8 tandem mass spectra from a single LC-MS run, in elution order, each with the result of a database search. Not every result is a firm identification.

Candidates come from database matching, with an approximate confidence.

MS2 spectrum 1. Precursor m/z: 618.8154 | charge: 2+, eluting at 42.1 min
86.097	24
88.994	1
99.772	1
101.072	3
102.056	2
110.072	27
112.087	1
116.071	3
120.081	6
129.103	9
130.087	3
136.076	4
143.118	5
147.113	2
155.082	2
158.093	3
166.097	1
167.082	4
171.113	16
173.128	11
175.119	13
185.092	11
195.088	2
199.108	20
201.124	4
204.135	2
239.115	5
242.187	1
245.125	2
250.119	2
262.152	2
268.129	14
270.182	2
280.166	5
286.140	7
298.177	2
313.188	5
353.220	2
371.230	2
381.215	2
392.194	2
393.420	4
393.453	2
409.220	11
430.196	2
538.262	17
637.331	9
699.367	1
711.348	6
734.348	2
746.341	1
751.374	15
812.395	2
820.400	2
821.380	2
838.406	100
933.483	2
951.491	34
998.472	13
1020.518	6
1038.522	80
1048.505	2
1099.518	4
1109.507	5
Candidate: TPSISNVEFSR - near certain
Fragment assignments: 838.406 is y(7), 1038.522 is y(9), 951.491 is y(8), 86.097 is Imm-L/I, 199.108 is b(2), 538.262 is y(4), 171.113 is a(2), 751.374 is y(6), 268.129 is b(3)-H2O, 175.119 is y(1), 173.128 is int. SI-CO, 409.220 is y(3), 185.092 is int. PS, 637.331 is y(5), 286.140 is b(3), 120.081 is Imm-F, 1020.518 is y(9)-H2O, 280.166 is int. PSI-H2O, 167.082 is int. PS-H2O, 201.124 is int. SI, 158.093 is y(1)-NH3, 262.152 is y(2), 734.348 is y(6)-NH3, 245.125 is y(2)-NH3, 381.215 is b(4)-H2O, 933.483 is y(8)-H2O, 392.194 is y(3)-NH3, 102.056 is Imm-E, 820.400 is y(7)-H2O, 821.380 is y(7)-NH3, 298.177 is int. PSI, 430.196 is int. SNVE, 699.367 is b(7), 112.087 is Imm-R-NH3

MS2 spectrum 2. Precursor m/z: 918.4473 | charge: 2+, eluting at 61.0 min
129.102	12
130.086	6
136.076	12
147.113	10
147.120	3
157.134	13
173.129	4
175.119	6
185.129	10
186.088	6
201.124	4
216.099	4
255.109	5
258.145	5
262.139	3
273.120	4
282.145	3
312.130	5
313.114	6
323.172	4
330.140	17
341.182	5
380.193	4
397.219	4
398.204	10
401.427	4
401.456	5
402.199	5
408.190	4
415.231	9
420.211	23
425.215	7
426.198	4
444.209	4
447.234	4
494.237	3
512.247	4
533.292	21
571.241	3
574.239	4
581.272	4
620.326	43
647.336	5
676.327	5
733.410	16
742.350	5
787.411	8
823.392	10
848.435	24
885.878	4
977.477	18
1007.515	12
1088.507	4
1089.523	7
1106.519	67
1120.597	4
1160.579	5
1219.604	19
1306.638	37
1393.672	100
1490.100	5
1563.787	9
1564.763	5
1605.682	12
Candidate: GSQGLSSIEEDLSLGTDK - near certain
Fragment assignments: 1393.672 is y(13), 1106.519 is y(10), 620.326 is y(6), 1306.638 is y(12), 848.435 is y(8), 420.211 is y(4), 533.292 is y(5), 1219.604 is y(11), 977.477 is y(9), 330.140 is b(4), 733.410 is y(7), 129.102 is y(1)-H2O, 147.113 is y(1), 1563.787 is y(15), 425.215 is b(5)-H2O, 186.088 is int. QG, 130.086 is y(1)-NH3, 313.114 is b(4)-NH3, 255.109 is b(3)-H2O, 258.145 is int. GLS, 312.130 is b(4)-H2O, 402.199 is y(4)-H2O, 1088.507 is y(10)-H2O, 216.099 is int. SQ, 173.129 is int. LS-CO, 426.198 is b(5)-NH3, 273.120 is b(3), 201.124 is int. LS, 512.247 is b(6)-H2O, 262.139 is y(2)

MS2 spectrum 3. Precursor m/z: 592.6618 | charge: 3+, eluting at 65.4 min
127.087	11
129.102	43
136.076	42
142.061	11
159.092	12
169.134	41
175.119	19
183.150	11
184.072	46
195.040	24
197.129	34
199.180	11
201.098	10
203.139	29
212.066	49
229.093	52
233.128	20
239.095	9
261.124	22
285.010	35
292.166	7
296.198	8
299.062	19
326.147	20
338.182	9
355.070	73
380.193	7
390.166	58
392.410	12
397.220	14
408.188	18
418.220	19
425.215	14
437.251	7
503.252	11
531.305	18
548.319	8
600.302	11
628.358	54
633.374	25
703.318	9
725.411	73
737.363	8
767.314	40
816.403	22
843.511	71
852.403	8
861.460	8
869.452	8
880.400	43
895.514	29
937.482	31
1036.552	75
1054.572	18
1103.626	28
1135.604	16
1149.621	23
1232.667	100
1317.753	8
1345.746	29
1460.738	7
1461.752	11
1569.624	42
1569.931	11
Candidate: NNPVVTVHPLPYELIA - very likely
Fragment assignments: 229.093 is b(2), 212.066 is b(2)-NH3, 136.076 is Imm-Y, 203.139 is y(2), 326.147 is b(3), 1054.572 is b(10)-NH3, 408.188 is b(4)-NH3, 397.220 is a(4), 425.215 is b(4), 201.098 is a(2), 861.460 is b(8)
Probable second peptide in the scan: M[Oxidation]YRNEGLVGFYKGLPPLWGR (4+, m/z 593.06): 175.119 is y(1), 418.220 is y(3), 531.305 is y(4), 628.358 is y(5), 725.411 is y(6), 767.314 is b(6), 880.400 is b(7), 895.514 is y(8)

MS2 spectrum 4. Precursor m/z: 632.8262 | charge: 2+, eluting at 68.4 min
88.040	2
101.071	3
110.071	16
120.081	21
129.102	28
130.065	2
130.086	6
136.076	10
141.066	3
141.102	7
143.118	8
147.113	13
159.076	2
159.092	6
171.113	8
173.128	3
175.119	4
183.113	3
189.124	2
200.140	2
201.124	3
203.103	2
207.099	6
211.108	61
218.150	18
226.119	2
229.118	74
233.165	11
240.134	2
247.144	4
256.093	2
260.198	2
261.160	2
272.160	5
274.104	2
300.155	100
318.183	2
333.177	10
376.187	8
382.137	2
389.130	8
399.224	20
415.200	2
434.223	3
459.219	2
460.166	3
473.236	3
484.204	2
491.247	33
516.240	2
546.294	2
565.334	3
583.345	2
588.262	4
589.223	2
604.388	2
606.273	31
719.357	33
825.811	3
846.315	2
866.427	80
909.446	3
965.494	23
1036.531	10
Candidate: [Acetyl]-SVAVFIDGTDAK - near certain
Fragment assignments: 300.155 is b(3), 866.427 is y(8), 229.118 is b(2), 211.108 is b(2)-H2O, 491.247 is y(5), 719.357 is y(7), 606.273 is y(6), 129.102 is y(1)-H2O, 965.494 is y(9), 120.081 is Imm-F, 399.224 is b(4), 218.150 is y(2), 147.113 is y(1), 233.165 is int. FI-CO, 1036.531 is y(10), 333.177 is y(3), 389.130 is int. DGTD, 171.113 is int. VA, 143.118 is int. VA-CO, 376.187 is int. FID, 130.086 is y(1)-NH3, 272.160 is a(3), 247.144 is int. VF, 588.262 is y(6)-H2O, 434.223 is y(4), 473.236 is y(5)-H2O, 201.124 is a(2), 141.066 is int. GT-H2O, 546.294 is b(5), 274.104 is int. DGT, 159.076 is int. GT, 318.183 is int. AVF, 88.040 is Imm-D, 256.093 is int. DGT-H2O, 261.160 is int. FI, 200.140 is y(2)-H2O

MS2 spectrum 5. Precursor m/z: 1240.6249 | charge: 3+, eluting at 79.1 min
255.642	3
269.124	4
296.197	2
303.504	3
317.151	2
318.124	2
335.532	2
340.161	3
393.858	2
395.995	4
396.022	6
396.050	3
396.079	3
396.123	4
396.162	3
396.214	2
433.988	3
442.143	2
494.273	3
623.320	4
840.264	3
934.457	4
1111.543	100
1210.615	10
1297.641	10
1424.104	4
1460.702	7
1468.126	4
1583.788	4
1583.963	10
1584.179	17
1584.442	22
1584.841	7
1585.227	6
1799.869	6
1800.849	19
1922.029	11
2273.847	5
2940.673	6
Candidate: ISLFSETTGTLKDVTDVLPNGAYSVPLYDEGVYR - toss-up
Fragment assignments: 1111.543 is y(9), 1297.641 is y(11), 1210.615 is y(10), 1460.702 is y(12), 1799.869 is y(16), 269.124 is int. PNG, 623.320 is y(5), 494.273 is y(4), 340.161 is int. PNGA, 296.197 is b(3)-H2O

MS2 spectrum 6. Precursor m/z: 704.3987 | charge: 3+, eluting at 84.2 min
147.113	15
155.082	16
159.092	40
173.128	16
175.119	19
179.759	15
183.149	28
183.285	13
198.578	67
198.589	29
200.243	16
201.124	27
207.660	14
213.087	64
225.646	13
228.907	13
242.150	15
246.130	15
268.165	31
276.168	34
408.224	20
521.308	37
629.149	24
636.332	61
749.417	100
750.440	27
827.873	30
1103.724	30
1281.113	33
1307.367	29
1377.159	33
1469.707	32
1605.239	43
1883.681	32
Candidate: GPIVLQAAPDLSSLIDLNFK - very likely
Fragment assignments: 749.417 is y(6), 636.332 is y(5), 521.308 is y(4), 276.168 is y(2)-H2O, 268.165 is b(3), 408.224 is y(3), 155.082 is b(2), 147.113 is y(1)

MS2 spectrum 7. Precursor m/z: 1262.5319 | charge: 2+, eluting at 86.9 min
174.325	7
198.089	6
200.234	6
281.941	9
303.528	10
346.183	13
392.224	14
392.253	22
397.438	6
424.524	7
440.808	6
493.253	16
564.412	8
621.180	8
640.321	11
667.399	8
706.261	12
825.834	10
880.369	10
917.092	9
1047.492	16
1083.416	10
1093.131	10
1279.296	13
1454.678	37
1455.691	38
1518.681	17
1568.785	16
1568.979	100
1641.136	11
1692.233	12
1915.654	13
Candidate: EGGVESGGM[Oxidation]ADPMDIFQM[Oxidation]FFGGGR - long shot; or EGGVESGGM[Oxidation]ADPM[Oxidation]DIFQMFFGGGR - long shot
Fragment assignments, taking the likeliest candidate: 1518.681 is y(13), 493.253 is y(5), 346.183 is y(4), 640.321 is y(6)

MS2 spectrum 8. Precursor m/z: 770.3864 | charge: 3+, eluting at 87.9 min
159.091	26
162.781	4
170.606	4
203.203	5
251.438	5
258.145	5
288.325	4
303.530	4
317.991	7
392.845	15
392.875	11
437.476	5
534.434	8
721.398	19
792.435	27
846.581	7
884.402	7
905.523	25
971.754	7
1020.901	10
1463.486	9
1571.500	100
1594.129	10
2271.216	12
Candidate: SGLSEDSGSGLEWVLAAVNYVR - toss-up
Fragment assignments: 792.435 is y(7), 159.091 is Imm-W, 905.523 is y(8), 721.398 is y(6), 258.145 is b(3)

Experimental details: The sample was sourced from Schistosoma mansoni. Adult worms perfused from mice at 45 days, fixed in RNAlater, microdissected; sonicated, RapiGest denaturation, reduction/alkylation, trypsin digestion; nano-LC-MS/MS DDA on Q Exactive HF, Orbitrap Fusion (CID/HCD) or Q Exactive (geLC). The sample: material: esophageal fragment; time: adult, 45 days after mouse infection. The proteins underwent trypsin digestion.